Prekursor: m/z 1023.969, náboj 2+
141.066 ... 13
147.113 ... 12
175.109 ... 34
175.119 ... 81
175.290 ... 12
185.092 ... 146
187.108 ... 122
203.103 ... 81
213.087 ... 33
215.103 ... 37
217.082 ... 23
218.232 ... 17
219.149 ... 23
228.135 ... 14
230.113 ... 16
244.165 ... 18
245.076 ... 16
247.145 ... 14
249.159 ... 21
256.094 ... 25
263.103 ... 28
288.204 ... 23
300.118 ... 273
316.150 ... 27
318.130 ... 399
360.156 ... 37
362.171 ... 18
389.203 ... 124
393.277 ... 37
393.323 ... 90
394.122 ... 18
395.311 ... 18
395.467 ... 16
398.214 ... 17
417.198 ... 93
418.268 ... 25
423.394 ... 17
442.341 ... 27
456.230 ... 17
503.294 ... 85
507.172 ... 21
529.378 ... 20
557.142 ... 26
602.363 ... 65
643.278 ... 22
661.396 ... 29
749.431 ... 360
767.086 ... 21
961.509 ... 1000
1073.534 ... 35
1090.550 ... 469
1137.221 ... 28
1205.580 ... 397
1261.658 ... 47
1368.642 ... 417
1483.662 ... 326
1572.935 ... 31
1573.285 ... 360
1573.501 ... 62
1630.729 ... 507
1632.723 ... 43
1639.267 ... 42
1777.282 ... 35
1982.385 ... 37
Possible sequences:
1) TTDVFDYDEPDFVNTLR	confident
Modified residues: none
Molecular formula: C91H131N21O33
Calculated monoisotopic mass: 2045.9218 Da
Intensity explained: 81%
Bond coverage: 13 of 16
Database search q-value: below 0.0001
Order taken from the database: P10-D11, N14-T15
Fragment assignments:
ion	m/z
y8	961.509
y13	1630.729
y9	1090.550
y11	1368.642
b3	318.130
y10	1205.580
y6	749.431
y12	1483.662
b3-H2O	300.118
b2-H2O	185.092
a4	389.203
internal-DV-CO	187.108
b4	417.198
y4	503.294
y1	175.119
b2	203.103
y5	602.363
internal-PDF	360.156
internal-DV	215.103
y9-NH3	1073.534
a2	175.109
internal-PD	213.087
internal-FD	263.103
internal-TDV	316.150
y2	288.204
internal-TD	217.082
internal-VF-CO	219.149
internal-DVF	362.171
internal-DYD	394.122
internal-DE	245.076
internal-VF	247.145

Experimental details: The sample derives from Schistosoma mansoni. Digestion was done with trypsin.